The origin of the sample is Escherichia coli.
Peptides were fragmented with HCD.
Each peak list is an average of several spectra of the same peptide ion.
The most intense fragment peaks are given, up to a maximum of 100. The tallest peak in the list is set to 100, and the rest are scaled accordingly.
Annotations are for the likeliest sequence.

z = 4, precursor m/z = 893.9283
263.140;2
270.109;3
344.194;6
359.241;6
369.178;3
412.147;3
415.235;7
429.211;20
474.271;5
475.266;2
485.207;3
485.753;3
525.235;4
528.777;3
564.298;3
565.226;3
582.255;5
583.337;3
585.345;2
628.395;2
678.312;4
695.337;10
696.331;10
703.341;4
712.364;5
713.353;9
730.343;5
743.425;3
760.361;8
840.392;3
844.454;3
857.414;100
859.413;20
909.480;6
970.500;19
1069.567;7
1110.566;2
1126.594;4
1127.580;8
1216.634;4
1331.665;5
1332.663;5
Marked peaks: 359.241 is y3 | 474.271 is y4 | 703.341 is y6 | 760.361 is y7 | 857.414 is y8 | 429.211 is y8++ | 970.500 is y9 | 485.753 is y9++ | 1069.567 is y10 | 1216.634 is y11 | 1331.665 is y12 | 840.392 is y8-NH3 | 270.109 is PDG internal | 344.194 is PVF internal | 369.178 is PDGV internal | 415.235 is PVFA internal | 475.266 is y4 iso1 | 1332.663 is y12 iso1
Proposed sequence: EAN[Deamidated]N[Deamidated]LGIPVFAIVDTN[Deamidated]SDPDGVDFVIPGNDDAIR (90%)
Monoisotopic mass: 3571.6842 Da
Intensity explained: 63%
Taxon: Escherichia coli